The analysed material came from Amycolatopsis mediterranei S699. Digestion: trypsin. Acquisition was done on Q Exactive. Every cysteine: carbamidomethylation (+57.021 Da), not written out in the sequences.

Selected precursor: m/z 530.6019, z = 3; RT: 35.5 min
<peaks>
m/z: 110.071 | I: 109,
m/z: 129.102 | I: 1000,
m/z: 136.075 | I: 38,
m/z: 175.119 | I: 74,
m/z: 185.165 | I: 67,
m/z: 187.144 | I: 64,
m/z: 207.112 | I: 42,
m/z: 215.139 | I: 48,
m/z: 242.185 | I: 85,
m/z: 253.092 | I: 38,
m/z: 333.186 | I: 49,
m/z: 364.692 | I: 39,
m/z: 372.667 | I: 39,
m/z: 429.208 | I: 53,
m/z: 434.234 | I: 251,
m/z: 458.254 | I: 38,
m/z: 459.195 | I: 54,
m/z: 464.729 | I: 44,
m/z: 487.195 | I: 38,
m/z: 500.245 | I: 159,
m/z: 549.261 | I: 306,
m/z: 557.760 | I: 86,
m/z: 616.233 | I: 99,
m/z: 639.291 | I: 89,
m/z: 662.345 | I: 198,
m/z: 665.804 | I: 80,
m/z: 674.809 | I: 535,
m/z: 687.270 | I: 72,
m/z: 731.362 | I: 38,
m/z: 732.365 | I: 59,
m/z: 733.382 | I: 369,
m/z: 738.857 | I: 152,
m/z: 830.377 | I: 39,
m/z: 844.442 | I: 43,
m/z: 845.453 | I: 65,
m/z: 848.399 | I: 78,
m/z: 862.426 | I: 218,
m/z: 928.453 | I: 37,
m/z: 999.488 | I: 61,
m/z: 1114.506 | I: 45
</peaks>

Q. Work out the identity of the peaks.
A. 175.12 is y1 +R, 333.19 is y3 +SA, 434.23 is y4 +T, 549.26 is y5 +D, 662.35 is y6 +I, 733.38 is y7 +A, 862.43 is y8 +E, 999.49 is y9 +H, 500.25 is y9++, 1114.51 is y10 +D, 557.76 is y10++, 639.29 is y11++ +Y, 674.81 is y12++ +A, 738.86 is y13++ +K, 242.19 is b2 +LK, 364.69 is b6++, 429.21 is b7++ +E, 928.45 is b8 +A, 464.73 is b8++, 665.80 is y12-H2O++, 253.09 is int(DH), 487.20 is int(AYDH), 110.07 is Imm-H, 136.08 is Imm-Y

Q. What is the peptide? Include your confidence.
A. LKAYDHEAIDTSAR (0.99)